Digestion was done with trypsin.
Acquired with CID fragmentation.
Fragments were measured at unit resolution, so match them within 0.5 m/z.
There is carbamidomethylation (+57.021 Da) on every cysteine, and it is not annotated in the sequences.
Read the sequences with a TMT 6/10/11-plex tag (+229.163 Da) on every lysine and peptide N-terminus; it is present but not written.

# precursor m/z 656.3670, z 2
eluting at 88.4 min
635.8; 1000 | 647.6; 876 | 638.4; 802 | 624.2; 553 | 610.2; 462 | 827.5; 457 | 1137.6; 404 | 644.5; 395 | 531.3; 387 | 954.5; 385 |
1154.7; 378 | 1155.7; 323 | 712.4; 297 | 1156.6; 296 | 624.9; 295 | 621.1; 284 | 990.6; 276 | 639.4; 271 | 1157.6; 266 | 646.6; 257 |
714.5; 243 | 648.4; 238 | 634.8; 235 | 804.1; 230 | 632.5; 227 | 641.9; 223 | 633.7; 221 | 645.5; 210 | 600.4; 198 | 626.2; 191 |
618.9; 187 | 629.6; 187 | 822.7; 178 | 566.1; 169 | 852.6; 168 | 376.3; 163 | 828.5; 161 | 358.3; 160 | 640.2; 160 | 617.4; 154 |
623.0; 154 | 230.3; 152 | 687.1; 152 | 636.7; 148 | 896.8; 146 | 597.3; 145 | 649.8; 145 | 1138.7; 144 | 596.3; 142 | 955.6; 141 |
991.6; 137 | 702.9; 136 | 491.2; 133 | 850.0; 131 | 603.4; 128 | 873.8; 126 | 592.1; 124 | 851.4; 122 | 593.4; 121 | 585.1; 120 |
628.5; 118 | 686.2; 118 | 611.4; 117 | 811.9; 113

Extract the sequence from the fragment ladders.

Precursor at m/z 656.3670 and 2+, hence neutral mass 1310.719 Da.

The b-ion series, read from the N-terminus, with a start of 1.007 (one proton):
b1 358.3: +357.3 = Q with the terminal +229.16
b3 600.4: +242.1 = tentatively E + L/I, or N + Q, order unknown
b4 714.5: +114.1 = N
b5 827.5: +113.0 = L/I
b6 990.6: +163.1 = Y
b7 1137.6: +147.0 = F
Gap between the last b ion and the whole peptide (MH+, less water): 156.1 = R

Together the steps give Q(242.1 Da)NLYFR, with each open stretch written as its mass. Read L as L or I.

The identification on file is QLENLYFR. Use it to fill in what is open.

LE weighs 242.127, for the gap of 242.1.
The whole peptide comes to 1310.719 Da, against 1310.719 measured.

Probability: 95%
Identified fragments:
y5+ 712.4
y7+ 954.5
b1+ 358.3
b3+ 600.4
b4+ 714.5
b5+ 827.5
b6+ 990.6
b7+ 1137.6
prec-H2O++ 647.6
b5+ M+1 828.5
y7+ M+1 955.6
b6+ M+1 991.6
b7+ M+1 1138.7